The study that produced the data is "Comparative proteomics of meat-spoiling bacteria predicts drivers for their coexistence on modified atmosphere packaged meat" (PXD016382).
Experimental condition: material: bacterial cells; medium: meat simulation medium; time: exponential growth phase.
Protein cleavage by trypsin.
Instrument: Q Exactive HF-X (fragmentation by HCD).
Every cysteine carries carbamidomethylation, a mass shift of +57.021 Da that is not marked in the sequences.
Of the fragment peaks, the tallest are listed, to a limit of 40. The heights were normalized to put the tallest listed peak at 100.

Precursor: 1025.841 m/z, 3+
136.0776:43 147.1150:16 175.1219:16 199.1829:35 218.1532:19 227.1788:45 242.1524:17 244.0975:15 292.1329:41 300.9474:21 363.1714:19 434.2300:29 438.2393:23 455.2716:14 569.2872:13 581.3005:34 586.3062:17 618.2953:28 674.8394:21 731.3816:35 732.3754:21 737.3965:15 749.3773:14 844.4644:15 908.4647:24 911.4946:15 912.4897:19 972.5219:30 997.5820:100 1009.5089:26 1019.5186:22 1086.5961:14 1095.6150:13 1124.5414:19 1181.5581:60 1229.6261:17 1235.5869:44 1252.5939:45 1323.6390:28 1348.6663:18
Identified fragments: 1181.5581: y12 | 227.1788: internal-II | 1252.5939: y13 | 1235.5869: b12 | 136.0776: immonium Y | 292.1329: internal-YQ | 199.1829: internal-II-CO | 581.3005: y5 | 434.2300: y4 | 1323.6390: y14 | 618.2953: y13-NH3++ | 1009.5089: y10 | 908.4647: y9 | 438.2393: b5-NH3 | 218.1532: y2 | 1124.5414: y11 | 363.1714: internal-YQA | 1348.6663: b13 | 242.1524: b2 | 586.3062: b6 | 147.1150: y1 | 244.0975: internal-AGD | 737.3965: y7 | 749.3773: b7 | 455.2716: b5 | 569.2872: b6-NH3
Suggested sequence: QLAAAMYNSGIDIIYQAAGDTGNGVFSEAK - very high, 99%
Monoisotopic mass: 3074.4655 Da
Matched intensity: 66%
Cleavages seen: 17 of 29
Order taken from the database: Q1-L2, N8-D12, I14-Q16, G22-N23, G24-V25, S27-E28